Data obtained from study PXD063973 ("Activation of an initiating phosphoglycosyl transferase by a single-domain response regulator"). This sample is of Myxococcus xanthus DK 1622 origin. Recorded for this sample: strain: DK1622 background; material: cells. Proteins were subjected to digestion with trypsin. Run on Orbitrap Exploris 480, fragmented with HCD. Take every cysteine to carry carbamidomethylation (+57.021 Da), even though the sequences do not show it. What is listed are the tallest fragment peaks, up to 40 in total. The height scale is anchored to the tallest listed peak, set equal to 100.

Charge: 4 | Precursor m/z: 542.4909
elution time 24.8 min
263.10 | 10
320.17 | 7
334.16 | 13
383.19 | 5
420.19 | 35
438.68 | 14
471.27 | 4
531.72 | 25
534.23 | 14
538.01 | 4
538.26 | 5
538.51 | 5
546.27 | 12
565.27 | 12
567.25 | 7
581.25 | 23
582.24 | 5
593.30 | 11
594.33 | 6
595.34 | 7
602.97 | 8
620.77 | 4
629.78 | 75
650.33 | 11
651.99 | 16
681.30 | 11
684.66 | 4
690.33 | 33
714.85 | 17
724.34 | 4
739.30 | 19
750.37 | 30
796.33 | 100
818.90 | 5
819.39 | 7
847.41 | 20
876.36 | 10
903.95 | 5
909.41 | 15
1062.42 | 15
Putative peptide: DRFDFDIPVGEHGDNYDR
Est. probability: 0.99
PTMs: none; Elemental formula: C94H131N27O33; Mass error: -2.7 ppm; Matched intensity: 60%; Cleavages seen: 9 of 17; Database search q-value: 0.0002; Protein: NADH-quinone oxidoreductase subunit D (nuoD, Q1D8S7); Protein positions: 264-281; Termini: one end was not made by the enzyme; Residues whose order the peaks leave open: D1-D4, G10-E11, G13-D14, N15-R18
What each peak is: FD internal = 263.10 | PVGE internal = 383.19 | y11^3 = 420.19 | y7^2 = 438.68 | y9^2 = 531.72 | b4 = 534.23 | y4 = 567.25 | y10^2 = 581.25 | y11-H2O^2 = 620.77 | y11^2 = 629.78 | b5 = 681.30 | y6 = 739.30 | b6 = 796.33 | y7 = 876.36 | b7 = 909.41 | y9 = 1062.42